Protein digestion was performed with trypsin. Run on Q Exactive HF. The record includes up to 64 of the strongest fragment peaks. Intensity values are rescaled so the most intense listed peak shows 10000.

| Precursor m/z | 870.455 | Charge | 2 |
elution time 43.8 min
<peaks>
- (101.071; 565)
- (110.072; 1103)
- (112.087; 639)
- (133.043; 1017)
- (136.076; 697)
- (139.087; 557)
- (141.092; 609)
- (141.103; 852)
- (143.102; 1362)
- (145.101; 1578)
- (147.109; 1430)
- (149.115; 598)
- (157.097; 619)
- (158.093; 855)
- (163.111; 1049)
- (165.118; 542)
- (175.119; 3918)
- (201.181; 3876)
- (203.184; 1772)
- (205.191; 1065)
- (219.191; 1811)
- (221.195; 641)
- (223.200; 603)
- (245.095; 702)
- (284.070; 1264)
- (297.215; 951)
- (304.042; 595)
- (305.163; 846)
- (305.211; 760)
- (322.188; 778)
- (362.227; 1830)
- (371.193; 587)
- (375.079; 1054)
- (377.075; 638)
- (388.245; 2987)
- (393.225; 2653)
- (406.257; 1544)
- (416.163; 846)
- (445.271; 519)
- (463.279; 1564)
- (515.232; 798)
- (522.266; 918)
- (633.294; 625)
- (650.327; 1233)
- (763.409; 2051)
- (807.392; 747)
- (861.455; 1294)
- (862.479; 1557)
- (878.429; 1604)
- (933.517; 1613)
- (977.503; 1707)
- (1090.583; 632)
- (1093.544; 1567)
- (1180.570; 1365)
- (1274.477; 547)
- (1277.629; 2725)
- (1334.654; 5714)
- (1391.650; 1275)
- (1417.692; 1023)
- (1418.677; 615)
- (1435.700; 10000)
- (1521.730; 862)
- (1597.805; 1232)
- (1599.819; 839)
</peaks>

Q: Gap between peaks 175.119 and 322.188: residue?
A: The gap amounts to 147.069; the matching residue is phenylalanine (F) at residue mass 147.068.

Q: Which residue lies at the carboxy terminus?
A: Arginine [R].

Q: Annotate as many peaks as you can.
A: 1334.654 = y12, 175.119 = y1, 1277.629 = y11, 393.225 = y3, 763.409 = y6, 977.503 = b7, 933.517 = y8, 878.429 = b6, 1093.544 = y9, 463.279 = b2, 862.479 = y7, 406.257 = b1, 1180.570 = y10, 861.455 = parent-H2O^2+, 650.327 = y5, 133.043 = imm(C(cam)), 522.266 = y4, 158.093 = y1-NH3, 416.163 = internal PSC(cam)A, 305.163 = y2-NH3, 322.188 = y2, 305.211 = cleaved tag, 807.392 = b5, 112.087 = imm(R-NH3), 1090.583 = b8, 633.294 = y5-NH3, 371.193 = internal LQE, 101.071 = imm(Q), 445.271 = b2-H2O

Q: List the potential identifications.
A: (itraq8)-TGPSC(cam)AVLQEAFR (very strong)

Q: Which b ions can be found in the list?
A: b1, b2, b5, b6, b7 and b8.

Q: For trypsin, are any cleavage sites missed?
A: No, none.